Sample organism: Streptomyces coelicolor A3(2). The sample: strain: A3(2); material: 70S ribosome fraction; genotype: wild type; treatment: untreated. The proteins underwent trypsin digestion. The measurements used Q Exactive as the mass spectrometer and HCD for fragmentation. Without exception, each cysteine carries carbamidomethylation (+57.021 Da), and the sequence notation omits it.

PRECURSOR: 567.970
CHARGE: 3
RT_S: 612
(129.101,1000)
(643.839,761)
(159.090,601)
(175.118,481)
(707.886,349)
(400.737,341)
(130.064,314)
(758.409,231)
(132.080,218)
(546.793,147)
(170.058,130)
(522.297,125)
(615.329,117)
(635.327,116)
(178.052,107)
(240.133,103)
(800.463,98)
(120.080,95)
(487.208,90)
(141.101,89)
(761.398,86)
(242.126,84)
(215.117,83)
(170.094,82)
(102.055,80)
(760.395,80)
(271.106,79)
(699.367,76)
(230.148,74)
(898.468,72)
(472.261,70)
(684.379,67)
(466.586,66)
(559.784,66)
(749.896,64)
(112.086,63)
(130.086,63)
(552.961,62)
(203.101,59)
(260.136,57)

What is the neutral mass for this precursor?
First m/z − 1.00728, then × 3: 1700.888 Da.

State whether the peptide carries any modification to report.
No modifications to list.

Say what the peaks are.
ion	m/z
y1	175.118
y6	800.463
y6 2+	400.737
y8 2+	522.297
y10 2+	615.329
y11 2+	643.839
y12 2+	707.886
y12 3+	472.261
y13 2+	758.409
y5-NH3	684.379
y7-NH3	898.468
y11-NH3 2+	635.327
y12-NH3 2+	699.367
y13-NH3 2+	749.896
a2	260.136
TK internal	230.148
imm E	102.055
imm R-NH3	112.086
imm W	159.090

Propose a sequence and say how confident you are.
WTKGGEKDVEQIRR
Reliability: secure, 99%